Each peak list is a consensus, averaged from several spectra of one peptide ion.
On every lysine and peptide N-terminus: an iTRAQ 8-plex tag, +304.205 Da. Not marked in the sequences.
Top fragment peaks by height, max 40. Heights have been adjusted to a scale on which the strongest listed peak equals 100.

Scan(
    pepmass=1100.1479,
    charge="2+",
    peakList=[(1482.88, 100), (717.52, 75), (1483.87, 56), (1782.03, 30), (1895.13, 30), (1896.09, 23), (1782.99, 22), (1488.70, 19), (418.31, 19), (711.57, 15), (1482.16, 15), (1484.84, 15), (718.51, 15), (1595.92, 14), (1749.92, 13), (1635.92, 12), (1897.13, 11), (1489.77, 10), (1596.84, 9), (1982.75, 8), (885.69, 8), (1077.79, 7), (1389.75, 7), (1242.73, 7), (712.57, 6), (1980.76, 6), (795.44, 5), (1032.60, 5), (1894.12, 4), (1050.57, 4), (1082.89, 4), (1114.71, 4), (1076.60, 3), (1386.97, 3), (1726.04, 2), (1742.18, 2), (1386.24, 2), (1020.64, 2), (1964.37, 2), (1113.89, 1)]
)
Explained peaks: 418.31 [b_1] | 711.57 [y_3] | 712.57 [y_3+i] | 717.52 [b_4] | 718.51 [b_4+i] | 885.69 [b_6] | 1242.73 [b_9] | 1389.75 [b_10] | 1482.88 [y_10] | 1483.87 [y_10+i] | 1488.70 [b_11] | 1489.77 [b_11+i] | 1595.92 [y_11] | 1596.84 [y_11+i] | 1635.92 [b_12] | 1782.03 [y_13] | 1782.99 [y_13+i]
Possible identities:
- IGEIPAVEEFVFLK | confident, 99%
Mods: only the fixed ones
Elemental formula: C91[13C]14H167N21[15N]2O27
Bond coverage: 8 of 13
Order not shown by the fragments: G2-E3, P5-A6, V7-E9, L13-K14

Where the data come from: organism=Arabidopsis thaliana. Dissociation method: CID. Low-resolution MS/MS; allow 0.5 m/z on fragment masses.